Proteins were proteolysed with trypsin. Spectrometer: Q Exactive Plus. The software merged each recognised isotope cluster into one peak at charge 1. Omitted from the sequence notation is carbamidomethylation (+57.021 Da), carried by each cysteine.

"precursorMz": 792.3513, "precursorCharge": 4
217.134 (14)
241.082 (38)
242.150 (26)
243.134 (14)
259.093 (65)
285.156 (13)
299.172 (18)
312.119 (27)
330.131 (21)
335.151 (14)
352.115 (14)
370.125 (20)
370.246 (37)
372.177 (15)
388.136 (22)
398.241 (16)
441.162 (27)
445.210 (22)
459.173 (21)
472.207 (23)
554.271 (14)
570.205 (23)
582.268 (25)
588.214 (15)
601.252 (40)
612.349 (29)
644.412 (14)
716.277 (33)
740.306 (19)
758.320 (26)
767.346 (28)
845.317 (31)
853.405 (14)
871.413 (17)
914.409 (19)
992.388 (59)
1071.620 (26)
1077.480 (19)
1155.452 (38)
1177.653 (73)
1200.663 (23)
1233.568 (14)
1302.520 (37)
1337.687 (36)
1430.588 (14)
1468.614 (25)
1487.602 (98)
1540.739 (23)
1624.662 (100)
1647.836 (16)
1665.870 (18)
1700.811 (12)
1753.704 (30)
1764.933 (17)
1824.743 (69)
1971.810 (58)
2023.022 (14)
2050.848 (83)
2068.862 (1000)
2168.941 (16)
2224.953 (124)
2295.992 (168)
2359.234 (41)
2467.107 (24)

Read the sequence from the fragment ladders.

From precursor m/z 792.3513 and charge 4+, the neutral mass comes to 3165.376 Da.

y series, read from the C-terminus, beginning at water plus a proton (19.018):
y2 335.151: +316.133 = possibly C(+57.02) + R
y3 472.207: +137.056 = H
y4 601.252: +129.045 = E
y5 716.277: +115.025 = D
y6 845.317: +129.040 = E
y7 992.388: +147.071 = F
y8 1155.452: +163.064 = Y
y9 1302.520: +147.068 = F
y10 1430.588: +128.068 = Q
y11 1487.602: +57.014 = G
y12 1624.662: +137.060 = H
y13 1753.704: +129.042 = E
y14 1824.743: +71.039 = A
y15 1971.810: +147.067 = F
y16 2068.862: +97.052 = P
y ion 2224.953: +156.091 = possibly R, or G + V
y ion 2295.992: +71.039 = A
MH+ - last y ion: 870.39 = a gap that this step does not resolve

Reading from the N-terminal end, the b series starts at a proton (1.007):
b ion 330.131: +329.124 = a gap that this step does not resolve
b ion 459.173: +129.042 = E
b ion 588.214: +129.041 = E
b ion 758.320: +170.106 = possibly A + V, or G + L/I
b ion 871.413: +113.093 = L/I

What the steps support is <gap 329.124>EE<gap 170.106>LA<gap 156.091>PFAEHGQFYFEDEH<gap 316.133>; they leave the rest open. I and L are not distinguished.

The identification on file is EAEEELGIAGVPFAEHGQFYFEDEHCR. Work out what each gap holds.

329.124: EAE, 329.122 by calculation
170.106: LG, 170.106 by calculation
156.091: GV, 156.090 by calculation
316.133: C(cam)R, 316.132 by calculation
Its calculated mass is 3165.377 Da, and the precursor gives 3165.376.

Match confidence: confident, 98%
Identified fragments: 335.151 [y2] | 472.207 [y3] | 601.252 [y4] | 716.277 [y5] | 845.317 [y6] | 992.388 [y7] | 1155.452 [y8] | 1302.520 [y9] | 1430.588 [y10] | 1487.602 [y11] | 1624.662 [y12] | 1753.704 [y13] | 1824.743 [y14] | 1971.810 [y15] | 2068.862 [y16] | 2224.953 [y18] | 2295.992 [y19] | 330.131 [b3] | 459.173 [b4] | 588.214 [b5] | 758.320 [b7] | 871.413 [b8] | 2050.848 [y16-H2O] | 312.119 [b3-H2O] | 441.162 [b4-H2O] | 570.205 [b5-H2O] | 740.306 [b7-H2O] | 241.082 [internal-EE-H2O] | 242.150 [internal-GIA] | 243.134 [internal-EL] | 259.093 [internal-EE] | 299.172 [internal-GIAG] | 370.125 [internal-EEE-H2O] | 372.177 [internal-EEL] | 388.136 [internal-EEE] | 445.210 [internal-PFAE] | 582.268 [internal-PFAEH]